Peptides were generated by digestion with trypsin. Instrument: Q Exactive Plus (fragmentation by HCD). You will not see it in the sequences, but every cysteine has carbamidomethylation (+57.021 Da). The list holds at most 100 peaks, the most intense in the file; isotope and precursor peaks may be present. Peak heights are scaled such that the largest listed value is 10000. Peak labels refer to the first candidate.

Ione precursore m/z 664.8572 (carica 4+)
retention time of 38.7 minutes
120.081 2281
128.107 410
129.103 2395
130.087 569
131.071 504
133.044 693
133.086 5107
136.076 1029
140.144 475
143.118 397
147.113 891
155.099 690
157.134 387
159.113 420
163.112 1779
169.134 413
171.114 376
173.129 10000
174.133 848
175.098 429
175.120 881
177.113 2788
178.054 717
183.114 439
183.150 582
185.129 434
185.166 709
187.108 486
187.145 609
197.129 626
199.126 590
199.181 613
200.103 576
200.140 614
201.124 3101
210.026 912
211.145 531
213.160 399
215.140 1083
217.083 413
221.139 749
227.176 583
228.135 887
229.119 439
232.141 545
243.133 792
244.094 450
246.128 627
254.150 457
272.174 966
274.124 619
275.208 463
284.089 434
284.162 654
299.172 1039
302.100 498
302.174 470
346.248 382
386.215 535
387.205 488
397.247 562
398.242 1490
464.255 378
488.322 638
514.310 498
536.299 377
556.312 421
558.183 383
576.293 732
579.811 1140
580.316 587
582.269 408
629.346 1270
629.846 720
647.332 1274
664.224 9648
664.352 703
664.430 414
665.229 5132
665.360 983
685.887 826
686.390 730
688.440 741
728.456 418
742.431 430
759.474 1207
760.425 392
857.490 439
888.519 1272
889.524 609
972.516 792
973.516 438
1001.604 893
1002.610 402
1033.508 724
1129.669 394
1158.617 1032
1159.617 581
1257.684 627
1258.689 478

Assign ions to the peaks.
y1 +R at 175.120 | y2 +P at 272.174 | y3 +N at 386.215 | y4 +K at 514.310 | y7 +ETI at 857.490 | y8 +D at 972.516 | y9++ +V at 536.299 | y10 +S at 1158.617 | y10++ at 579.811 | y11 +V at 1257.684 | y11++ at 629.346 | y12++ +I at 685.887 | y13++ +L at 742.431 | b2 +IN at 228.135 | b3 +A at 299.172 | a2 at 200.140 | imm. C(cam) at 133.044 | y10++ isotope at 580.316 | y11++ isotope at 629.846 | y12++ isotope at 686.390 | y8 isotope at 973.516 | y10 isotope at 1159.617 | y11 isotope at 1258.689

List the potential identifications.
INALTAASEAACLIVSVDETIKNPR (prob. 0.99)